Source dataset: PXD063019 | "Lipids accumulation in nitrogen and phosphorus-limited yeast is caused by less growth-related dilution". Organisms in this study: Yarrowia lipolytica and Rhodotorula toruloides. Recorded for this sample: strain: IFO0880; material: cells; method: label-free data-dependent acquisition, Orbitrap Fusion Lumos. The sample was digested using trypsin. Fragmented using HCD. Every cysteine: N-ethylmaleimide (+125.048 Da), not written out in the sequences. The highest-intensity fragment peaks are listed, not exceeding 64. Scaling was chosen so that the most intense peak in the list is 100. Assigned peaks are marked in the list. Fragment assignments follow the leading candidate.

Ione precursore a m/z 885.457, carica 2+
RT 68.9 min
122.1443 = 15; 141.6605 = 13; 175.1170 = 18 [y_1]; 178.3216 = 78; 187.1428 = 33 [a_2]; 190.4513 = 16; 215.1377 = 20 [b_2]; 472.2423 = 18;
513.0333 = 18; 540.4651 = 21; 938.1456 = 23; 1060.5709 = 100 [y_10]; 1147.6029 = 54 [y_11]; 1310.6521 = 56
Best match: TISSAYSPVLSFTGSPR [90%]
Modifications: none; Molecular formula: C79H124N20O26; Theoretical neutral mass: 1768.8996 Da; Share of listed intensity explained: 47%; Cleavages seen: 4 of 16; Cleavage: one end was not made by the enzyme; Order not fixed by the main ion series: T1-I2, S3-Y6, P8-P16